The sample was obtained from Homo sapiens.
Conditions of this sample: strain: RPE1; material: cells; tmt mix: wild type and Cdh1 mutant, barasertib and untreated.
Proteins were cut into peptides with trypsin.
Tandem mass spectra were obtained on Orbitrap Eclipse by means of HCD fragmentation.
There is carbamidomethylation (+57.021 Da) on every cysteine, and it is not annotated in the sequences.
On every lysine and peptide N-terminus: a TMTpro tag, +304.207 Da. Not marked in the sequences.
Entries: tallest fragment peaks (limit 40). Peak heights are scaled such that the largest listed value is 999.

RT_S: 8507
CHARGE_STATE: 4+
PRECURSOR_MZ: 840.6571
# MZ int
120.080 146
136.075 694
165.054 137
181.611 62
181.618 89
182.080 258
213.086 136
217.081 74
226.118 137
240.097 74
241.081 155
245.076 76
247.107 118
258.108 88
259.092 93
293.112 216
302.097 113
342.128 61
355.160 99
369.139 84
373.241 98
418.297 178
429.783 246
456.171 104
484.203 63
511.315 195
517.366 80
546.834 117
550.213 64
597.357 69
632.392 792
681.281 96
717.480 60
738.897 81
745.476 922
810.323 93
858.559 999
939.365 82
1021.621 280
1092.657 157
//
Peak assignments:
y1+: 182.08
b1+: 418.30
b2+: 517.37
b3+: 632.39
b4+: 745.48
b5+: 858.56
b6+: 1021.62
b7+: 1092.66
y2-H2O+: 293.11
y4-H2O+: 550.21
a4+: 717.48
int(PD): 213.09
int(TD): 217.08
int(PQ): 226.12
int(QE-H2O): 240.10
int(EE-H2O): 241.08
int(DE): 245.08
int(QE): 258.11
int(EE): 259.09
int(DEG): 302.10
int(PDE): 342.13
int(PQE): 355.16
int(PDEGG): 456.17
int(PQEE): 484.20
imm. F: 120.08
imm. Y: 136.08
Proposed sequence: IVDILYATDEGFVIPDEGGPQEEQEEY (fairly confident, 90%)
Modifications: only the fixed ones
Formula: C144[13C]7H224N30[15N]2O54
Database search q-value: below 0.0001
Protein match: Microtubule-associated protein RP/EB family member 1 (MAPRE1, Q15691)
Species: Homo sapiens
Measured neutral mass: 3358.599 Da
Residues the ladder does not order: T8-E26